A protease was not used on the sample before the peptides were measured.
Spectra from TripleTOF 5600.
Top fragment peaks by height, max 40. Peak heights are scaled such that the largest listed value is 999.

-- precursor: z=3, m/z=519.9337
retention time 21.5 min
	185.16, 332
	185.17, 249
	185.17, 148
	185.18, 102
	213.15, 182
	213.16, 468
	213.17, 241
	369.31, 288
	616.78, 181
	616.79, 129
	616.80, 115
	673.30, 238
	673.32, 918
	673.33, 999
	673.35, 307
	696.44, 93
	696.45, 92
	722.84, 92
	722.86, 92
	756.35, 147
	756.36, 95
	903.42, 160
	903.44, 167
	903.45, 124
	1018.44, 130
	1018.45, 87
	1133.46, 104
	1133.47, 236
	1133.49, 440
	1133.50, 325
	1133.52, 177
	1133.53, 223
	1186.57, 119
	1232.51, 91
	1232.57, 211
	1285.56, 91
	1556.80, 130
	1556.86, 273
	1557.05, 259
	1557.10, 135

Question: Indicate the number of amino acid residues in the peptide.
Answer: Length: 13 residues.

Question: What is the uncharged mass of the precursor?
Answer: (m/z − 1.00728) × 3 = 1556.779 Da.

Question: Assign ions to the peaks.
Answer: 756.36 = y6; 903.44 = y7; 1018.45 = y8; 1133.49 = y9; 1232.57 = y10; 616.78 = y10++; 673.32 = y11++; 722.86 = y12++; 213.16 = b2; 185.16 = a2

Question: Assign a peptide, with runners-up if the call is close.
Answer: IVLVDDFSDREHL, almost certain, 99%

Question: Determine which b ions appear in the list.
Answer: b2.

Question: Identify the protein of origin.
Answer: Polypeptide N-acetylgalactosaminyltransferase 10 (GALNT10, Q86SR1), residues 180 to 192.

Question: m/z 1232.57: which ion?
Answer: At m/z 1232.57 the ion is y10, which denotes the last 10 residues (VDDFSDREHL), charge 1+.

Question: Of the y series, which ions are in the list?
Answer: y6, y7, y8, y9, y10, y11 and y12.